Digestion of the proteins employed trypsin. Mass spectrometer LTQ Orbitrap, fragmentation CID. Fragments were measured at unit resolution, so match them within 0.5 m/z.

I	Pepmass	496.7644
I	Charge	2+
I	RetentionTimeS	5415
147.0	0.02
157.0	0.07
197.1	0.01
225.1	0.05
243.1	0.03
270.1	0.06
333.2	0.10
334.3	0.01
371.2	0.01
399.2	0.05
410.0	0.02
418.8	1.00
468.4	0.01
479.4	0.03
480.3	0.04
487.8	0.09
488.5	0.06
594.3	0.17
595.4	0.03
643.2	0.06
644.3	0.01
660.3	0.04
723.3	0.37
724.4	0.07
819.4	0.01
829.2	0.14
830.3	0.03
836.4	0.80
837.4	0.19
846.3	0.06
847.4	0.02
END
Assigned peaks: y1 at 147.0, b2 at 157.0, b3 at 270.1, y2 at 333.2, b4 at 399.2, y6++ at 418.8, y3 at 480.3, prec-H2O++ at 487.8, y4 at 594.3, y4 isotope at 595.4, b6-NH3 at 643.2, b6-NH3 isotope at 644.3, b6 at 660.3, y5 at 723.3, y5 isotope at 724.4, b7-NH3 at 829.2, b7-NH3 isotope at 830.3, y6 at 836.4, y6 isotope at 837.4, b7 at 846.3, b7 isotope at 847.4
Peptide: GVLENFWK (99%)
Mods: none | Elemental formula: C48H69N11O12 | Bonds covered: 6 of 7 | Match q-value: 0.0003 | Order taken from the database: G1-V2